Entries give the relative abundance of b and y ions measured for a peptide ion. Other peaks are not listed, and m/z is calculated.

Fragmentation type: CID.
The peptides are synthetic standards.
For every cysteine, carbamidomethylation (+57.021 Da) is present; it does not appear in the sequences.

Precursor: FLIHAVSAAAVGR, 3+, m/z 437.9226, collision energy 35
166.1080 1 y3^2
175.1190 2 y1
201.6266 10 y4^2
232.1404 37 y2
237.1452 17 y5^2
261.1598 8 b2
272.6637 10 y6^2
291.6736 1 b5^2
316.1797 17 y7^2
331.2088 75 y3
341.2078 32 b6^2
365.7140 4 y8^2
374.2438 24 b3
384.7238 22 b7^2
401.2325 6 y9^2
402.2459 100 y4
420.2423 51 b8^2
455.7609 45 b9^2
469.7620 11 y10^2
473.2831 49 y5
491.2794 41 b10^2
511.3027 3 b4
526.3040 34 y11^2
540.8137 26 b11^2
544.3202 10 y6
569.3244 4 b12^2
582.3398 26 b5
582.8460 28 y12^2
631.3522 21 y7
681.4083 16 b6
768.4403 11 b7
839.4774 13 b8
910.5145 9 b9
981.5516 8 b10

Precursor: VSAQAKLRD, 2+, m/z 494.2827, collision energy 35
187.1077 5 b2
290.1459 10 y2
365.7140 9 y6^2
386.2034 6 b4
401.2325 71 y7^2
403.2299 17 y3
427.7640 100 b8^2
444.7485 65 y8^2
457.2405 10 b5
531.3250 23 y4
585.3355 6 b6
602.3621 27 y5
698.4196 8 b7
730.4206 10 y6
801.4577 9 y7
854.5207 3 b8
888.4897 5 y8

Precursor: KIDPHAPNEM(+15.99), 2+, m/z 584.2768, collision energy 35
242.1863 2 b2
295.0958 3 y2
357.2133 72 b3
409.1388 3 y3
501.7538 15 b9^2
506.1915 87 y4
520.2293 3 y9^2
577.2286 24 y5
591.3250 10 b5
662.3621 73 b6
714.2875 3 y6
759.4148 2 b7
811.3403 100 y7
873.4577 5 b8
926.3672 8 y8
1002.5003 7 b9
1039.4513 7 y9

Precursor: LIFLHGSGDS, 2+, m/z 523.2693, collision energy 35
221.0768 1 y2
227.1754 28 b2
365.1303 2 y4
374.2438 6 b3
410.1852 12 y8^2
422.1518 5 y5
466.7273 3 y9^2
470.7480 24 b9^2
487.3279 6 b4
559.2107 6 y6
624.3868 5 b5
672.2947 10 y7
681.4083 1 b6
768.4403 6 b7
819.3632 100 y8
825.4617 2 b8
932.4472 3 y9
940.4887 6 b9